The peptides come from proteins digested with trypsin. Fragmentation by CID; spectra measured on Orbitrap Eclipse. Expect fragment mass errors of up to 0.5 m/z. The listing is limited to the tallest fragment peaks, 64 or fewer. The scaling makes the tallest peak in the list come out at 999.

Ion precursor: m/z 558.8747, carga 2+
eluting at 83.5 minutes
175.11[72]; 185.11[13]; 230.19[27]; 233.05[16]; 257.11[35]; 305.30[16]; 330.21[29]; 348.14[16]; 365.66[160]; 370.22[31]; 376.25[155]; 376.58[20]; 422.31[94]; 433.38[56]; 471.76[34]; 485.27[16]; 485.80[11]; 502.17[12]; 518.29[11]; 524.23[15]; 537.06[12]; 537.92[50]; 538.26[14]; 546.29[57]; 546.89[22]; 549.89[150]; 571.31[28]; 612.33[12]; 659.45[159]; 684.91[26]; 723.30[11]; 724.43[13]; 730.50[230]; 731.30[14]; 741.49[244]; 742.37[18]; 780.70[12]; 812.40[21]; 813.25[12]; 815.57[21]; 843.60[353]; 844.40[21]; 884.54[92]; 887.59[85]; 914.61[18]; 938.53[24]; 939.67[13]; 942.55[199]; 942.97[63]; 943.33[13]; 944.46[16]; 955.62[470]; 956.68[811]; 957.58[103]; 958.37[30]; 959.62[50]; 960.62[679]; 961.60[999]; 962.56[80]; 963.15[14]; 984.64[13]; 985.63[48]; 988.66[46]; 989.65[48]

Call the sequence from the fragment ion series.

In neutral form, the 2+ precursor at m/z 558.8747 has a mass of 1115.735 Da.

From a start of water plus a proton (19.018), the y ions read from the C-terminal end:
y1 175.11: +156.09 = R
y? 571.31: +396.20 = a stretch that the mass alone does not identify
y? 741.49: +170.18 = a gap that fits A + V, or G + L/I (order open)
Final y -> MH+: 375.25 = A with the terminal +304.21

The b-ion series, read from the N-terminus, with a start of 1.007 (one proton):
b1 376.25: +375.24 = A with the terminal +304.21
b2 433.38: +57.13 = G
b3 546.29: +112.91 = L/I
b4 659.45: +113.16 = L/I
b5 730.50: +71.05 = A
b6 843.60: +113.10 = L/I
b7 942.55: +98.95 = V
The last b ion falls 156.18 short of MH+ minus water, which corresponds to R

The peptide (+304.21)-AGILALVR is the match, with a theoretical mass of 1115.735 Da. The mass differences alone cannot distinguish L from I.

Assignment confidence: firm, 99%
Peak labels: y1 = 175.11 | y2-NH3 = 257.11 | y3-NH3 = 370.22 | b1 = 376.25 | b2 = 433.38 | b3 = 546.29 | parent-H2O^2 = 549.89 | y5 = 571.31 | b4 = 659.45 | b5 = 730.50 | b5 13C = 731.30 | y7 = 741.49 | y7 13C = 742.37 | a6 = 815.57 | b6 = 843.60 | b7 = 942.55